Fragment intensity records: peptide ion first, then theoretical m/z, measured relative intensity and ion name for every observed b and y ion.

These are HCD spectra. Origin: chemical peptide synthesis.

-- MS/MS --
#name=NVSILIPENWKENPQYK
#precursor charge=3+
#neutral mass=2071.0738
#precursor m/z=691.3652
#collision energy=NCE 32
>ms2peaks
(147.113 6%) [y1] (214.119 43%) [b2] (301.151 7%) [b3] (310.176 13%) [y2] (414.235 2%) [b4] (535.287 13%) [y4]
(603.799 8%) [y9^2] (649.330 9%) [y5] (668.320 3%) [y10^2] (716.846 100%) [y11^2] (773.388 20%) [y12^2] (778.373 12%) [y6]
(829.930 7%) [y13^2] (886.473 3%) [y14^2] (906.468 10%) [y7] (929.989 11%) [y15^2] (1092.547 3%) [y8] (1206.590 5%) [y9]
(1432.686 39%) [y11]

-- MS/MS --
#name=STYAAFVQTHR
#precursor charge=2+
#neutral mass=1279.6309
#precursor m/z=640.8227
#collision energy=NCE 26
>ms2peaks
(175.119 13%) [y1] (189.087 14%) [b2] (312.178 11%) [y2] (352.150 29%) [b3] (394.214 5%) [y6^2] (413.226 20%) [y3]
(423.187 37%) [b4] (429.733 16%) [y7^2] (465.251 25%) [y8^2] (494.225 20%) [b5] (541.284 49%) [y4] (546.783 91%) [y9^2]
(597.307 11%) [y10^2] (640.353 77%) [y5] (740.361 5%) [b7] (787.421 100%) [y6] (858.458 95%) [y7] (868.420 1%) [b8]
(929.495 56%) [y8] (1092.558 24%) [y9] (1106.526 3%) [b10]

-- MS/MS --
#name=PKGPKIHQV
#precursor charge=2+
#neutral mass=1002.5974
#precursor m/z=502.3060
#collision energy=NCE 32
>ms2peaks
(226.155 62%) [b2] (246.145 20%) [y2] (283.176 15%) [b3] (379.737 8%) [b7^2] (383.204 42%) [y3] (389.732 6%) [y7^2]
(443.767 40%) [b8^2] (453.780 35%) [y8^2] (496.288 7%) [y4] (508.324 4%) [b5] (621.408 7%) [b6] (624.383 4%) [y5]
(721.436 18%) [y6] (758.467 41%) [b7] (778.457 100%) [y7] (906.552 22%) [y8]

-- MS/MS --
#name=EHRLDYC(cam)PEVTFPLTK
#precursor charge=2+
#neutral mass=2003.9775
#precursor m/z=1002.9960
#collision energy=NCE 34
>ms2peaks
(147.113 9%) [y1] (248.160 52%) [y2] (361.245 12%) [y3] (458.297 100%) [y4] (600.759 44%) [b9^2] (605.366 14%) [y5]
(650.293 20%) [b10^2] (651.321 37%) [b5] (700.817 19%) [b11^2] (706.413 8%) [y6] (774.351 7%) [b12^2] (814.384 10%) [b6]
(974.415 40%) [b7] (1200.510 31%) [b9] (1299.579 16%) [b10] (1400.626 18%) [b11] (1547.695 32%) [b12]

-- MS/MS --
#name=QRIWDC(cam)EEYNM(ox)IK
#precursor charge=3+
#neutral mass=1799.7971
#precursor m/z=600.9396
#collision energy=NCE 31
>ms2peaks
(147.113 31%) [y1] (260.197 14%) [y2] (285.167 20%) [b2] (342.673 8%) [y5^2] (350.182 11%) [b5^2] (398.251 17%) [b3]
(407.232 13%) [y3] (430.198 11%) [b6^2] (471.715 6%) [y7^2] (494.719 8%) [b7^2] (521.275 42%) [y4] (551.731 4%) [y8^2]
(559.240 4%) [b8^2] (584.330 30%) [b4] (684.339 89%) [y5] (699.357 100%) [b5] (813.381 68%) [y6] (859.388 25%) [b6]
(942.424 36%) [y7] (988.431 27%) [b7] (1102.454 5%) [y8] (1117.473 17%) [b8] (1217.481 5%) [y9]

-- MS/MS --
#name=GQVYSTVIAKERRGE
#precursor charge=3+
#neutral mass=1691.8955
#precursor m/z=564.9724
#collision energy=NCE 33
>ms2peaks
(186.087 40%) [b2] (285.156 7%) [b3] (423.233 1%) [y7^2] (479.775 2%) [y8^2] (517.284 4%) [y4] (529.309 4%) [y9^2]
(579.833 10%) [y10^2] (623.349 44%) [y11^2] (704.881 100%) [y12^2] (754.415 81%) [y13^2]